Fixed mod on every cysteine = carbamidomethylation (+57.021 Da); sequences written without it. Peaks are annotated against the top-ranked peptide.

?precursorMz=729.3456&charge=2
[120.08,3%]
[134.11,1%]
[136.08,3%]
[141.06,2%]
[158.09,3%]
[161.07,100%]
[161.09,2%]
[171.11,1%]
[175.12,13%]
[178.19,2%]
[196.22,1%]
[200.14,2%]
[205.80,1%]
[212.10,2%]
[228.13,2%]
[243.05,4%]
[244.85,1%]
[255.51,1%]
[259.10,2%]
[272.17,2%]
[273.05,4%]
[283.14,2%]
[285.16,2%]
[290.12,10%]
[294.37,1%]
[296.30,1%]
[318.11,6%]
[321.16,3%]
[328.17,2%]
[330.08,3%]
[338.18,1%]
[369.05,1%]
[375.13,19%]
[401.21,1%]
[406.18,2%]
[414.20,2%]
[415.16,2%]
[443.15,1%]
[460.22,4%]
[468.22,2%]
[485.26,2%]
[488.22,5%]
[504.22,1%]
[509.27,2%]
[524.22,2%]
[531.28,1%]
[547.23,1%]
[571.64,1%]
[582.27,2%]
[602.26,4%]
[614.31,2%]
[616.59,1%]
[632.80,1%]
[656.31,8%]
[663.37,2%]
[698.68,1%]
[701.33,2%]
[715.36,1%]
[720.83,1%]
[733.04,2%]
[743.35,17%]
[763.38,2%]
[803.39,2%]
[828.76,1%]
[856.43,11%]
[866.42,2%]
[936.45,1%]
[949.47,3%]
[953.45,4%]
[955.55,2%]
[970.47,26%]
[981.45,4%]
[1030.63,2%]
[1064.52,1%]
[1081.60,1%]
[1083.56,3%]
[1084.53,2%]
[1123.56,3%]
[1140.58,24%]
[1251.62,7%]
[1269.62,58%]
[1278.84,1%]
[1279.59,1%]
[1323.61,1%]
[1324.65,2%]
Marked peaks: y1 at 175.12 | y2 at 338.18 | y3 at 485.26 | y5 at 656.31 | y6 at 743.35 | y7 at 856.43 | y8 at 970.47 | y9 at 1083.56 | y10 at 1140.58 | y11 at 1269.62 | b2 at 318.11 | b3 at 375.13 | b4 at 488.22 | b5 at 602.26 | y1-17 at 158.09 | y2-17 at 321.16 | y3-17 at 468.22 | y4-17 at 582.27 | y8-17 at 953.45 | y10-17 at 1123.56 | y11-18 at 1251.62 | a1 at 161.07 | a2 at 290.12 | a4 at 460.22 | parent-17^2+ at 720.83 | internal GI at 171.11 | internal IN-28 at 200.14 | internal IN at 228.13 | internal GIN at 285.16 | internal EGIN at 414.20 | imm(F) at 120.08 | imm(Y) at 136.08
Candidate: [+28.0313]-CEGINISGNFYR
Confidence: 0.90
Monoisotopic mass: 1456.6769 Da; Precursor error: -0.2 ppm; Matched intensity: 79%; Precursor neutral mass: 1456.677 Da; Order taken from the database: G8-N9

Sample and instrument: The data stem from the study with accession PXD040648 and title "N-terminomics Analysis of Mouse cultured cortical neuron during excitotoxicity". The analysed material came from Mus musculus. The study asks which neuronal proteins are proteolytically processed during glutamate-induced excitotoxicity, using N-terminomics (TAILS) on cultured mouse cortical neurons. Untreated neurons and neurons treated with 100 µM glutamate, with or without 20 µM calpeptin, for 30 or 240 min were differentially dimethyl-labelled and combined 1:1, in three biological replicates. These runs appear to be fractions of a calpeptin plus glutamate, 240 min, replicate 3 mix. Experimental condition: strain: C57BL/6; material: primary cortical neurons (embryonic, 7 days in vitro); medium: neurobasal medium with B27; extract: N-terminal peptide enrichment (TAILS); fraction: fraction 1. Proteolytic enzyme: trypsin. Instrument: LTQ Orbitrap (fragmentation by HCD).